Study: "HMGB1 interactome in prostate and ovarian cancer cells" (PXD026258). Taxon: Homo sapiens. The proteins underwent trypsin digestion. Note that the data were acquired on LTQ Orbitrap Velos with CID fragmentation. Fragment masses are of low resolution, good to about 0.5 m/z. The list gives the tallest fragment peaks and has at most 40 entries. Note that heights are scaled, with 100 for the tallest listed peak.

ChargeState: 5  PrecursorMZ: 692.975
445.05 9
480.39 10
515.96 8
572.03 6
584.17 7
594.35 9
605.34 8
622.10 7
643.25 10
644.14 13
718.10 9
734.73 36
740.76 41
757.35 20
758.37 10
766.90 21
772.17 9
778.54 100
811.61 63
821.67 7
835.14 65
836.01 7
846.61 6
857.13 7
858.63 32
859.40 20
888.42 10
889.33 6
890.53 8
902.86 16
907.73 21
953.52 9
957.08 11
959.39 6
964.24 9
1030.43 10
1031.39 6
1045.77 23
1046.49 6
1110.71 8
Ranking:
1) IGVGAPVYMAAVLEYLTAEILELAGNAARDNKK 90%
Modified residues: none
Chemical formula: C155H254N40O47S
Share of listed intensity explained: 62%
Organism: Homo sapiens
Ions assigned:
  480.39 b10++
  515.96 b11++
  594.35 b7+
  605.34 y17+++
  643.25 y18+++ or y5-NH3+
  644.14 y12++
  740.76 y20+++
  757.35 b8+
  758.37 b8+ iso1
  778.54 y21+++
  821.67 y15++
  835.14 y23+++
  857.13 y16++
  858.63 y24+++
  888.42 b9+
  889.33 b9+ iso1
  907.73 y17++
  959.39 b10+
  964.24 y18++
  1030.43 b11+
  1031.39 b11+ iso1
  1045.77 y19++ or y29+++